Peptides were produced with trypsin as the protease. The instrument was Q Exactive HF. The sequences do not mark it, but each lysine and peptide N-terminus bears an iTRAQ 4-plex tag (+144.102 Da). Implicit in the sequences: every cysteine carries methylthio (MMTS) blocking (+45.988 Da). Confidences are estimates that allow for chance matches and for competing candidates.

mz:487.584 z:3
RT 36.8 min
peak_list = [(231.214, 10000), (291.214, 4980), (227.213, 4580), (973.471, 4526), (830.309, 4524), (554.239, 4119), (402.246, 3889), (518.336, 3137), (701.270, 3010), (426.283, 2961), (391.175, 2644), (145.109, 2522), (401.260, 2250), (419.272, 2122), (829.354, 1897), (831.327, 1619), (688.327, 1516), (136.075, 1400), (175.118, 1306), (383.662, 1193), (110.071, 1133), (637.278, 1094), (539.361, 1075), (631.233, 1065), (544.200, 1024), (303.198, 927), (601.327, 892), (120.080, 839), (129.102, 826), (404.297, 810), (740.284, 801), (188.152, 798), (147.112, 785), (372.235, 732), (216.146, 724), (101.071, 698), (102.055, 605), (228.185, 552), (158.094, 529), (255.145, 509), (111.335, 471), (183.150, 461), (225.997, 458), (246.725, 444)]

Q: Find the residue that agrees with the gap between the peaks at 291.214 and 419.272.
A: The two peaks differ by 128.058; this matches glutamine (Q), residue mass 128.059.

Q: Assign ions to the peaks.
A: y1 291.21 | y2 419.27 | y3 518.34 | b2 391.18 | b3 554.24 | b4 701.27 | b5 830.31 | y2-H2O 401.26 | y2-NH3 402.25 | b4-CH4SO 637.28 | imm(Q) 101.07 | imm(E) 102.06 | imm(Y) 136.08 | tag ion 145.11

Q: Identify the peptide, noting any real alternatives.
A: MDYM[+15.9949]ELVQK - 0.99

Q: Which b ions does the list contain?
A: b2, b3, b4 and b5.